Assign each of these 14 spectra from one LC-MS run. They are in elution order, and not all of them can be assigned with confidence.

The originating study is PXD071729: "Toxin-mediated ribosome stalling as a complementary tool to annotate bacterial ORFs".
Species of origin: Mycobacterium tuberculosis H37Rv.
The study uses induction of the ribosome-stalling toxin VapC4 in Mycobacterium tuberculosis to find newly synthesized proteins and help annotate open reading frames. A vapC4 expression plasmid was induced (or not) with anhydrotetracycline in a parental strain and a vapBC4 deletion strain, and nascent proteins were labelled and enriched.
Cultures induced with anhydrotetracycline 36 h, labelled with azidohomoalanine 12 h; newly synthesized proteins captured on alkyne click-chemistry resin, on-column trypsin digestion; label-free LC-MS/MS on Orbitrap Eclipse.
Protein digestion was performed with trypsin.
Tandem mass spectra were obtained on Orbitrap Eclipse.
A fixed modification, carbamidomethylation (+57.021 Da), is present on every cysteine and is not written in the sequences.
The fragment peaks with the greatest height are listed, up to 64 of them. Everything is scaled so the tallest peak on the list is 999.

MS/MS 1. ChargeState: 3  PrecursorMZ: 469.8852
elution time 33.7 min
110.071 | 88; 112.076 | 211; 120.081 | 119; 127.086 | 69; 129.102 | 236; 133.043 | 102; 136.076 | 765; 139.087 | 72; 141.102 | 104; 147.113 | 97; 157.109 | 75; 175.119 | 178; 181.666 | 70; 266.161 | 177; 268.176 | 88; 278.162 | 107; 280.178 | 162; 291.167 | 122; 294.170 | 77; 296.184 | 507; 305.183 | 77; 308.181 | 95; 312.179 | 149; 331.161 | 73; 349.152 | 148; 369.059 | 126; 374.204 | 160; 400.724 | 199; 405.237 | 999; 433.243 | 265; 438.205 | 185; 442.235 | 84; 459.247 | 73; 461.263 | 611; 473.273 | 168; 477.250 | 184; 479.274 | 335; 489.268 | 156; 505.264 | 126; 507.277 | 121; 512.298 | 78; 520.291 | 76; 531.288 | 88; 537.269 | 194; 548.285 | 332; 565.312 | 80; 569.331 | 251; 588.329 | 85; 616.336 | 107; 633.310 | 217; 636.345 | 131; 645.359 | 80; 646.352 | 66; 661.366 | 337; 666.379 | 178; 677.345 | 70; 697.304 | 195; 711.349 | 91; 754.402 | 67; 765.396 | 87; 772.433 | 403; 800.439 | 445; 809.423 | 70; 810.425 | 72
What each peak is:
m/z 147.113: y1+
m/z 291.167: y3+
m/z 438.205: y4+
m/z 537.269: y5+
m/z 697.304: y6+
m/z 349.152: y6++
m/z 477.250: b5+
m/z 548.285: b6+
m/z 711.349: b7+
m/z 129.102: y1-H2O+
m/z 374.204: y4-CH4SO+
m/z 473.273: y5-CH4SO+
m/z 520.291: a6+
m/z 133.043: immonium C(cam)
m/z 136.076: immonium Y
Possible peptides:
1. KAYGGAYCVM(ox)GSK [99%]
Residues whose order the peaks leave open: K1-G5, G11-S12

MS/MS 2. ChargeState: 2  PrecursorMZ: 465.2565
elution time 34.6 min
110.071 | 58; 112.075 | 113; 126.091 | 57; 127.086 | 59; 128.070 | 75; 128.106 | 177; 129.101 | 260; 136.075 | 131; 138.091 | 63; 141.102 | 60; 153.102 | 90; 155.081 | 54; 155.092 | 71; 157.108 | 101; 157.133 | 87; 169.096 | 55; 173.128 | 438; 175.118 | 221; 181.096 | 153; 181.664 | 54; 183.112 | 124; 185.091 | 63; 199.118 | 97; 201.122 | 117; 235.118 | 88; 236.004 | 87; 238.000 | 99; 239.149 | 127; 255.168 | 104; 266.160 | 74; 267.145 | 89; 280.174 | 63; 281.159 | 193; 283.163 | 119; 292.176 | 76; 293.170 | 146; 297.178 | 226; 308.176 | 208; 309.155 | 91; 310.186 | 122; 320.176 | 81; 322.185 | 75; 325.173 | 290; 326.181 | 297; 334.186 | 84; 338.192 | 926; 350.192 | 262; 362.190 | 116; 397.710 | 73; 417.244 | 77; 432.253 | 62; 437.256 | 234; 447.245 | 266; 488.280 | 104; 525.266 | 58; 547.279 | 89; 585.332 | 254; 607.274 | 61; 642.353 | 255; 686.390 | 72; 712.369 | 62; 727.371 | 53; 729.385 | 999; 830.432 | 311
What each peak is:
m/z 175.118: y1+
m/z 417.244: y3+
m/z 488.280: y4+
m/z 585.332: y5+
m/z 293.170: y5++
m/z 642.353: y6+
m/z 729.385: y7+
m/z 830.432: y8+
m/z 201.122: b2+
m/z 157.108: y1-H2O+
m/z 183.112: b2-H2O+
m/z 173.128: a2+
Possible peptides:
1. VTSGPALER [99%]
Residues whose order the peaks leave open: L7-E8

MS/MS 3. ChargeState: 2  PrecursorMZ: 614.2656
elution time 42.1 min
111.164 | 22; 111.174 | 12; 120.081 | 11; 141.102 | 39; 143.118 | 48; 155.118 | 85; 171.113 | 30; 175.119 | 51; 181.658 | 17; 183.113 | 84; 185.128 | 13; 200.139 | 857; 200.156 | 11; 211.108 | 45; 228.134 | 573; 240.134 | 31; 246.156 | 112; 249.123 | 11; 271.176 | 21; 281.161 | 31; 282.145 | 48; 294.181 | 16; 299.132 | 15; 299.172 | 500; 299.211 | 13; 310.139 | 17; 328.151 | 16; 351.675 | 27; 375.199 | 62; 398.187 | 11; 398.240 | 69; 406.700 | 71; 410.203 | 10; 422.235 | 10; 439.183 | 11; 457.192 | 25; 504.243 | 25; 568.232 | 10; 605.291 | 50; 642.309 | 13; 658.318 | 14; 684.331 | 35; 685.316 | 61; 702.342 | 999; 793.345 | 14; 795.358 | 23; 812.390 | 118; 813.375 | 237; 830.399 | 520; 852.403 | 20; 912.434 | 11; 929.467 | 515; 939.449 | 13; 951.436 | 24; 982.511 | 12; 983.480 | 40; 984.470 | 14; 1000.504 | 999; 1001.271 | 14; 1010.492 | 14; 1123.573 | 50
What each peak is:
m/z 175.119: y1+
m/z 246.156: y2+
m/z 793.345: y7+
m/z 249.123: a2+
m/z 120.081: immonium F
Possible peptides:
1. FESACMAANAR [90%]
Residues whose order the peaks leave open: F1-A4, C5-N9
Likely also present: NIAVQPTEEAR, 2+, precursor 614.32. Ions: b2+ 228.134, b3+ 299.172, y3+ 375.199, b4+ 398.240, y4+ 504.243, y5+ 605.291, y6+ 702.342, y7+ 830.399, y8+ 929.467, y9+ 1000.504

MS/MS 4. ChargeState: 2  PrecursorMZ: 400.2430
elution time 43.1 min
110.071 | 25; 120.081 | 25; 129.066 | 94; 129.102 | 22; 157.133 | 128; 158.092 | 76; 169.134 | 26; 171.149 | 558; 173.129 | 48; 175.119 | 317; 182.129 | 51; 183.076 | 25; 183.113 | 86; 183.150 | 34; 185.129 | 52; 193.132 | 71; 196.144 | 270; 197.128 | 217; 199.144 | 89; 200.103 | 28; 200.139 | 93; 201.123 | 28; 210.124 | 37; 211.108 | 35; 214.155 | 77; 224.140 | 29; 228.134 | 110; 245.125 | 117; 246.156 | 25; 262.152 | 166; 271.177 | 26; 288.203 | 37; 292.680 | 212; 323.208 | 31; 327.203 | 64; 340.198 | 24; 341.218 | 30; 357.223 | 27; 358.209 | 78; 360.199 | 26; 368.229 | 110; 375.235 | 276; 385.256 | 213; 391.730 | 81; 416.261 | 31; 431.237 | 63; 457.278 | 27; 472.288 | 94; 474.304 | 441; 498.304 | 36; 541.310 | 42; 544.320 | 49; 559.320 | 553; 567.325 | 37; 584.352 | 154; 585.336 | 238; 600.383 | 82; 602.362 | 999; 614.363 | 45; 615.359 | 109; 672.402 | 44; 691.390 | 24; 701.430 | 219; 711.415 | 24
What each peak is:
m/z 175.119: y1+
m/z 246.156: y2+
m/z 360.199: y4+
m/z 431.237: y5+
m/z 544.320: y6+
m/z 615.359: y7+
m/z 185.129: b2+
m/z 158.092: y1-NH3+
m/z 711.415: y8-NH3+
m/z 157.133: a2+
m/z 391.730: precursor-NH3++
Possible peptides:
1. ALALAGGAR [60%]
2. AQAIAGLR [20%]
The fragments do not clearly separate these candidates.
Likely also present: VVQVLSR, 2+, precursor 400.75. Ions: b2+ 199.144, y2+ 262.152, b3+ 327.203, y3+ 375.235, y4+ 474.304, y5+ 602.362, y6+ 701.430

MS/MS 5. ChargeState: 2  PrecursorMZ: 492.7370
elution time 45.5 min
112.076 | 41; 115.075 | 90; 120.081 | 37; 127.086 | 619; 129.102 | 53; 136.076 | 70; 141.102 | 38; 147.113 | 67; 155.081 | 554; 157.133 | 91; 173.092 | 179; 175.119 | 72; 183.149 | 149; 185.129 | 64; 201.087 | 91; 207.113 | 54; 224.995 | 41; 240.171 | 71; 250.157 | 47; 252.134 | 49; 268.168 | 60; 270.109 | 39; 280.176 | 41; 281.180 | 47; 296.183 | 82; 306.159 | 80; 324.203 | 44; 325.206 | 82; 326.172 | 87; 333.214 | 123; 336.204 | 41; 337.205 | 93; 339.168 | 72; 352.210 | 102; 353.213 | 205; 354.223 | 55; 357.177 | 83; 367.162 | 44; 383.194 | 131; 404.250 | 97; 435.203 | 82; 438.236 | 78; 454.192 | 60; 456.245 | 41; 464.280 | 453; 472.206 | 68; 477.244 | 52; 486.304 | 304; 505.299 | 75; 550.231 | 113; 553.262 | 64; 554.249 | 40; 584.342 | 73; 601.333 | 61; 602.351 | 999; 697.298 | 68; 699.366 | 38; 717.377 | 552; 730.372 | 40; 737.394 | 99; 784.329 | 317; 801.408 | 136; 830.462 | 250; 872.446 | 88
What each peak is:
m/z 147.113: y1+
m/z 554.249: y4+
m/z 129.102: y1-H2O+
m/z 136.076: immonium Y
Possible peptides:
1. YGPIYDEK [90%]
Residues whose order the peaks leave open: Y1-I4, Y5-E7
Likely also present: GPIDPTASVK, 2+, precursor 492.77. Ions: b2+ 155.081, b3+ 268.168, y3+ 333.214, b4+ 383.194, y4+ 404.250, y5+ 505.299, y6+ 602.351, y7+ 717.377, y8+ 830.462

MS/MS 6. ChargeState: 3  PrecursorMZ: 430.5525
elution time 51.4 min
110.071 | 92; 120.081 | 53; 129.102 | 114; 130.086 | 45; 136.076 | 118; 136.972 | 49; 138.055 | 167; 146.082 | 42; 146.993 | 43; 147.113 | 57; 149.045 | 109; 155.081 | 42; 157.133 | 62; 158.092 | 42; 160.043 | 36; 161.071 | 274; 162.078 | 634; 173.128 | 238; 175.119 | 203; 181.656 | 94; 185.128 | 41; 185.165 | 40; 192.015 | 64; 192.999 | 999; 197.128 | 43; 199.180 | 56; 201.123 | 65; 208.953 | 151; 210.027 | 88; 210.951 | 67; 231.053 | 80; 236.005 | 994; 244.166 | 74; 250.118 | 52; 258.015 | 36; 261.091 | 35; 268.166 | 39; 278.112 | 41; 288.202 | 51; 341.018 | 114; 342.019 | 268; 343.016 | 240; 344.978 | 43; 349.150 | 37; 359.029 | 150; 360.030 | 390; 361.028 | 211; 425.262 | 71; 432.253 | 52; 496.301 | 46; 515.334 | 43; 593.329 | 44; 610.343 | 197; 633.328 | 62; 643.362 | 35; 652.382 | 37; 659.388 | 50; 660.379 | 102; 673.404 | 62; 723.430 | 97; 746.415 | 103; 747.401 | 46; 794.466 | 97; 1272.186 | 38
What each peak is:
m/z 175.119: y1+
m/z 288.202: y2+
m/z 425.262: y3+
m/z 496.301: y4+
m/z 610.343: y5+
m/z 723.430: y6+
m/z 794.466: y7+
m/z 158.092: y1-NH3+
m/z 155.081: b2-CH4SO+
m/z 110.071: immonium H
m/z 136.076: immonium Y
Possible peptides:
1. AM(ox)NYAINAHLR [90%]
Residues whose order the peaks leave open: A1-Y4

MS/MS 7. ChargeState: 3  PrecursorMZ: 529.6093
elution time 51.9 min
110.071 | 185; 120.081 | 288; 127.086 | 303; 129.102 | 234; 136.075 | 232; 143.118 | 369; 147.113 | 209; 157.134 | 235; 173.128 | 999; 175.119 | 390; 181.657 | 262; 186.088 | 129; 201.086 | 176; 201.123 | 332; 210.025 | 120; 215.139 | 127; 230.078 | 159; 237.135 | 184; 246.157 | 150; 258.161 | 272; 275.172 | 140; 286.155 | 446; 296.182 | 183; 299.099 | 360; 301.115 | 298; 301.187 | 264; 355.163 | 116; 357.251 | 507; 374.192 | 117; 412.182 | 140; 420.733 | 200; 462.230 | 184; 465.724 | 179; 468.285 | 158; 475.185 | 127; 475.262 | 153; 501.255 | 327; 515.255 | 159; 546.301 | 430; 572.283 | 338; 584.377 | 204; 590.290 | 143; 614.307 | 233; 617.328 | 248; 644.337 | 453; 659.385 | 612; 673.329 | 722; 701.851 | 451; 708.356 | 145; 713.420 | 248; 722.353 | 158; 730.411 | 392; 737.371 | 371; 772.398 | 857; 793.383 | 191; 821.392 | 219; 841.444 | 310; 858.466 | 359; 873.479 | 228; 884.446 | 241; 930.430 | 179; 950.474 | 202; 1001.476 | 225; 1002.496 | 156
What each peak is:
m/z 175.119: y1+
m/z 462.230: y4+
m/z 590.290: y5+
m/z 644.337: y11++
m/z 701.851: y12++
m/z 737.371: y13++
m/z 884.446: b8+
m/z 572.283: y5-H2O+
m/z 157.134: a2+
Possible peptides:
1. LADERVAELQSAER [99%]
Residues whose order the peaks leave open: E4-E8, S11-E13
Likely also present: ANDVIAAATGR, 2+, precursor 529.78. Ions: b2+ 186.088, b3+ 301.115, y5+ 475.262, y6+ 546.301, y7+ 659.385, y9+ 873.479

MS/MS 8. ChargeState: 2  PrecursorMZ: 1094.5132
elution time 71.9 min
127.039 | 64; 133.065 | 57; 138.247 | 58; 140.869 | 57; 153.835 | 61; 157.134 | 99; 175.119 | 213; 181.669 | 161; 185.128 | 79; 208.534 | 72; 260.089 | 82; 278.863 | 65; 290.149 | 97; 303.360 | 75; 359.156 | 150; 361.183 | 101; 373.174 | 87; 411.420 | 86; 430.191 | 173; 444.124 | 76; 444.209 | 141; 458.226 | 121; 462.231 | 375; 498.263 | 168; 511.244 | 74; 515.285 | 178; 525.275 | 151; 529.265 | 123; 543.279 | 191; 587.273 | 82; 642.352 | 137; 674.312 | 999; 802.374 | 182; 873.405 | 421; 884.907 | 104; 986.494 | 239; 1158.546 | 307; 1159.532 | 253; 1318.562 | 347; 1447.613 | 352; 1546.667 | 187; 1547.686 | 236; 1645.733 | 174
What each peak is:
m/z 175.119: y1+
m/z 290.149: y2+
m/z 361.183: y3+
m/z 462.231: y4+
m/z 674.312: y6+
m/z 802.374: y7+
m/z 873.405: y8+
m/z 986.494: y9+
m/z 1158.546: y11+
m/z 1318.562: y12+
m/z 1447.613: y13+
m/z 1546.667: y14+
m/z 1645.733: y15+
m/z 185.128: b2+
m/z 444.209: b5+
m/z 543.279: b6+
m/z 642.352: b7+
m/z 525.275: b6-H2O+
m/z 157.134: a2+
m/z 515.285: a6+
m/z 260.089: int. GSD
m/z 359.156: int. GSDV
m/z 373.174: int. IGSD
Possible peptides:
1. AIGSDVVVECGDIAQPDTADR [99%]
Residues whose order the peaks leave open: A1-I2, G3-D5, G11-D12, P16-D17

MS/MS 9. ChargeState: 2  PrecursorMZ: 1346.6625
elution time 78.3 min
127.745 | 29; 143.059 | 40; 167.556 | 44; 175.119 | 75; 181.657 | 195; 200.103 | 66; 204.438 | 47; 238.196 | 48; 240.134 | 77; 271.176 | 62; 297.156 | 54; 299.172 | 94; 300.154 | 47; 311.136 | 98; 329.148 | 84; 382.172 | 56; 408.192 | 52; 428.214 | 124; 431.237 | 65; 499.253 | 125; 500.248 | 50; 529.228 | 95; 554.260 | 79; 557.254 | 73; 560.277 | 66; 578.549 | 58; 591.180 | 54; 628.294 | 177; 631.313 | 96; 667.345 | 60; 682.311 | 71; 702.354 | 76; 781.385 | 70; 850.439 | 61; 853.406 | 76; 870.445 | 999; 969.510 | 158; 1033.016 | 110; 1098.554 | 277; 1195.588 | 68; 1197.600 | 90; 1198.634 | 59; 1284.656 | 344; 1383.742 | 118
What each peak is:
m/z 175.119: y1+
m/z 431.237: y4+
m/z 560.277: y5+
m/z 631.313: y6+
m/z 702.354: y7+
m/z 870.445: y9+
m/z 969.510: y10+
m/z 1098.554: y11+
m/z 1284.656: y13+
m/z 1383.742: y14+
m/z 1033.016: y22++
m/z 200.103: b3+
m/z 299.172: b4+
m/z 428.214: b5+
m/z 499.253: b6+
m/z 628.294: b7+
m/z 853.406: y9-NH3+
m/z 271.176: a4+
m/z 240.134: int. PAA
m/z 297.156: int. PAAG
m/z 300.154: int. AVE
m/z 554.260: int. PAAAEN
Possible peptides:
1. AGAVEAEPAAGAGEQVSVEVPAAAENAAR [99%]
Residues whose order the peaks leave open: A1-A3, P8-Q15, S17-V18, P21-A22, N26-A28

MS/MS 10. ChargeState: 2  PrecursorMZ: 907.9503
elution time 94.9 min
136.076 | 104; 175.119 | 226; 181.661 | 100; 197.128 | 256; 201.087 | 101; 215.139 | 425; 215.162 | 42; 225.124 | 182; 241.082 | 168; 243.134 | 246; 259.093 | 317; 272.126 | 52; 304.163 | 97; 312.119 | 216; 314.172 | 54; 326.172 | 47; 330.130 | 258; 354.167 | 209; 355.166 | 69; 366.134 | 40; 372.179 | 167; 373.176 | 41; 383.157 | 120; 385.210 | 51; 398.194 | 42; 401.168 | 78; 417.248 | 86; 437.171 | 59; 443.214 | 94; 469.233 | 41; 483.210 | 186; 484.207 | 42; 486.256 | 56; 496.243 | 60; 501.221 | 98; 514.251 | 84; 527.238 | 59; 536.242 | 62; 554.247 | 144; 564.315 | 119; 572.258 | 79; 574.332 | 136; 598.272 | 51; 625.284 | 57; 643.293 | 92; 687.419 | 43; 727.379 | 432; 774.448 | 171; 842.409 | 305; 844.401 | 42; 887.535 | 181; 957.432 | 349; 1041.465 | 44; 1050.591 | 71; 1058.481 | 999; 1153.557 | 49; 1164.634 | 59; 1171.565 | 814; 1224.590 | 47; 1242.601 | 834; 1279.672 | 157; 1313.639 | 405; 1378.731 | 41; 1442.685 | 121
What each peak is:
m/z 175.119: y1+
m/z 574.332: y5+
m/z 687.419: y6+
m/z 774.448: y7+
m/z 887.535: y8+
m/z 1050.591: y9+
m/z 1164.634: y10+
m/z 1279.672: y11+
m/z 1378.731: y12+
m/z 437.171: b4+
m/z 536.242: b5+
m/z 1041.465: b9+
m/z 136.076: immonium Y
Possible peptides:
1. ASYDVDNYLSIGTLQR [90%]
Residues whose order the peaks leave open: A1-D4, G12-Q15
Likely also present: ELEEAALTDDYFIER, 2+, precursor 907.43. Ions: b2+ 243.134, y2+ 304.163, b3+ 372.179, y3+ 417.248, b4+ 501.221, y4+ 564.315, b5+ 572.258, b6+ 643.293, y5+ 727.379, y6+ 842.409, y7+ 957.432, y8+ 1058.481, y9+ 1171.565, y10+ 1242.601, y11+ 1313.639, y12+ 1442.685

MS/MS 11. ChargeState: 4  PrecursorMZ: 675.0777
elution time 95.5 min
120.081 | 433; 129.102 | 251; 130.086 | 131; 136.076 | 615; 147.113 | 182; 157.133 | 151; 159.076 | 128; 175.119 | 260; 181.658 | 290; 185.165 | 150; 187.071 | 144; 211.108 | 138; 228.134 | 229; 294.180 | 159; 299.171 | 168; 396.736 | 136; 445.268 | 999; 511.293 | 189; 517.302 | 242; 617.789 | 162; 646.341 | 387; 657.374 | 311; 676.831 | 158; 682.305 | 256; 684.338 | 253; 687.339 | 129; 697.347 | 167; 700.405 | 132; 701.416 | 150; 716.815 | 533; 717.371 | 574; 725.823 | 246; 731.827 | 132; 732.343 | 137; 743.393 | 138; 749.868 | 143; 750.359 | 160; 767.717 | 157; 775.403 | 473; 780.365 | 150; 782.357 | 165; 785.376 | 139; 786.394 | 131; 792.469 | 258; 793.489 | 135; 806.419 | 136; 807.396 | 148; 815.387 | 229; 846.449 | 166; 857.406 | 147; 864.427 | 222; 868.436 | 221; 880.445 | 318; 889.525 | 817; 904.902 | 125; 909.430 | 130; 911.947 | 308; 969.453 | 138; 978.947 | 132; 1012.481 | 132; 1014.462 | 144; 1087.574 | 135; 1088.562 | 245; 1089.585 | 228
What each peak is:
m/z 147.113: y1+
m/z 517.302: y5+
m/z 646.341: y6+
m/z 717.371: y7+
m/z 880.445: y8+
m/z 780.365: b6+
m/z 684.338: b11++
m/z 815.387: b13++
m/z 909.430: b15++
m/z 129.102: y1-H2O+
m/z 130.086: y1-NH3+
m/z 857.406: b14-NH3++
m/z 687.339: int. PVEVFD
m/z 120.081: immonium F
m/z 136.076: immonium Y
Possible peptides:
1. WAEQHKYPVEVFDTSYAEEAGIK [90%]
Residues whose order the peaks leave open: W1-K6, Y7-V11, F12-D13, T14-S15, E19-I22

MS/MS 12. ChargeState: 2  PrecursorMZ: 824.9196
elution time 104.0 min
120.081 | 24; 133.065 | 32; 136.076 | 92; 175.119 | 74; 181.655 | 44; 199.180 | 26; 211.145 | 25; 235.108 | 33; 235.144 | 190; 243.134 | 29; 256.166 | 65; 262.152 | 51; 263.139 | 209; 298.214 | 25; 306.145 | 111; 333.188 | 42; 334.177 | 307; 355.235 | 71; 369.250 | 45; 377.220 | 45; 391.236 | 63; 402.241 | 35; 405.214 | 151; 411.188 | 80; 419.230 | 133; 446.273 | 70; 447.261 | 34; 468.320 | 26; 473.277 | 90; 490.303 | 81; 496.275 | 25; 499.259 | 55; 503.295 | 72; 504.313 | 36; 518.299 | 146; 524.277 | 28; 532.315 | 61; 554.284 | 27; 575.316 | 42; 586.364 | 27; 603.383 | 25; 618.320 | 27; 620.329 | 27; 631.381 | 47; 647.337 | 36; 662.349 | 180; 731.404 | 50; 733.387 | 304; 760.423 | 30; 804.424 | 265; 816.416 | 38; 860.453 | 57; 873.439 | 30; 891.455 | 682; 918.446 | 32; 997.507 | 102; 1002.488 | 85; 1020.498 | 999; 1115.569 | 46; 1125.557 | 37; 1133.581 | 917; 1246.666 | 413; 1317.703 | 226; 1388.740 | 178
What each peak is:
m/z 175.119: y1+
m/z 503.295: y4+
m/z 618.320: y5+
m/z 731.404: y6+
m/z 860.453: y7+
m/z 997.507: y8+
m/z 499.259: y8++
m/z 1125.557: y9+
m/z 411.188: b4+
m/z 524.277: b5+
m/z 918.446: b8+
m/z 554.284: y9-H2O++
m/z 496.275: a5+
m/z 816.416: precursor-NH3++
Possible peptides:
1. (pyro)-QLADLQHELDSLQR [90%]
Residues whose order the peaks leave open: Q1-D4, S11-Q13

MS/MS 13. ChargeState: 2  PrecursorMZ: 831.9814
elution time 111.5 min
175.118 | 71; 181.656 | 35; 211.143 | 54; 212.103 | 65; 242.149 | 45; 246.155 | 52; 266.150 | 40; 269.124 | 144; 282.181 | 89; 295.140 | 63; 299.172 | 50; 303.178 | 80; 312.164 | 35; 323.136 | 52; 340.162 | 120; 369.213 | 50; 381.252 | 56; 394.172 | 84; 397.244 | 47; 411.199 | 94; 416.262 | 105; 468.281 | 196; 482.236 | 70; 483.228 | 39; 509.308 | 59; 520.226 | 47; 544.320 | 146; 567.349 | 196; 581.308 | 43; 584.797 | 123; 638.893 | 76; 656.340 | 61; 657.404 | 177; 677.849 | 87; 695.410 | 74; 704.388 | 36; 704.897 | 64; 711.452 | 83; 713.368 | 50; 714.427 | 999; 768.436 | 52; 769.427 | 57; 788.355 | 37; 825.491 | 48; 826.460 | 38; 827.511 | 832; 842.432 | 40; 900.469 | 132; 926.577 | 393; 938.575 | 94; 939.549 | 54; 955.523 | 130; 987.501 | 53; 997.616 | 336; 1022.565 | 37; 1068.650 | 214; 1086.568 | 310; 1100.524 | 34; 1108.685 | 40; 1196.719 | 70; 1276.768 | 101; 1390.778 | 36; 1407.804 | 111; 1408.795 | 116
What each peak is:
m/z 175.118: y1+
m/z 711.452: y7+
m/z 825.491: y8+
m/z 938.575: y9+
m/z 1108.685: y11+
m/z 1276.768: y13+
m/z 638.893: y13++
Possible peptides:
1. SALDPAGILNPGVLLGR [90%]
Residues whose order the peaks leave open: S1-D4, P5-A6, G7-I8, P11-G16
Likely also present: VSPLAVQMIM(ox)PNGAAAVIGLQLGAR, 3+, precursor 831.80. Ions: y2+ 246.155, y3+ 303.178, b4+ 397.244, y4+ 416.262, b5+ 468.281, y5+ 544.320, b6+ 567.349, y6+ 657.404, b7+ 695.410, y7+ 714.427, y8+ 827.511, y9+ 926.577, y10+ 997.616, y11+ 1068.650, b10+ 1086.568, y15+ 1407.804

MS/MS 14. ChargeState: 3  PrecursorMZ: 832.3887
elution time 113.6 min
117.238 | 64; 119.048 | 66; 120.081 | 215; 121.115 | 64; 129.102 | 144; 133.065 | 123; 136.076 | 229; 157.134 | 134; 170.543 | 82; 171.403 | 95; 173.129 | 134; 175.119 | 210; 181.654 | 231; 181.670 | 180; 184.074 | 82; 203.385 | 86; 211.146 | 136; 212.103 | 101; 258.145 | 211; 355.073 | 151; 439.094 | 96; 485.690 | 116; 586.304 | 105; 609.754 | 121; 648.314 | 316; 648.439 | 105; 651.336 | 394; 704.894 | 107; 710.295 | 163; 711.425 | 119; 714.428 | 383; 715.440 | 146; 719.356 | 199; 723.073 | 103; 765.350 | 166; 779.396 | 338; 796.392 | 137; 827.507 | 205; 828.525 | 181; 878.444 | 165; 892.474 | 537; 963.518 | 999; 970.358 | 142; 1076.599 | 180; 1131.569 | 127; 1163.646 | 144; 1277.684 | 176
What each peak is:
m/z 651.336: y5+
m/z 779.396: y6+
m/z 892.474: y7+
m/z 963.518: y8+
m/z 1076.599: y9+
m/z 1163.646: y10+
m/z 1277.684: y11+
m/z 129.102: y1-H2O+
m/z 258.145: y2-H2O+
m/z 796.392: y14-NH3++
m/z 970.358: b9-H2O+
m/z 120.081: immonium F
m/z 136.076: immonium Y
Possible peptides:
1. SDYM(ox)GM(ox)LGTVMNSLALQDFLEK [50%]
2. SDYM(ox)GMLGTVM(ox)NSLALQDFLEK [20%]
3. SDYMGM(ox)LGTVM(ox)NSLALQDFLEK [15%]
Positional isomers that this scan does not fully resolve.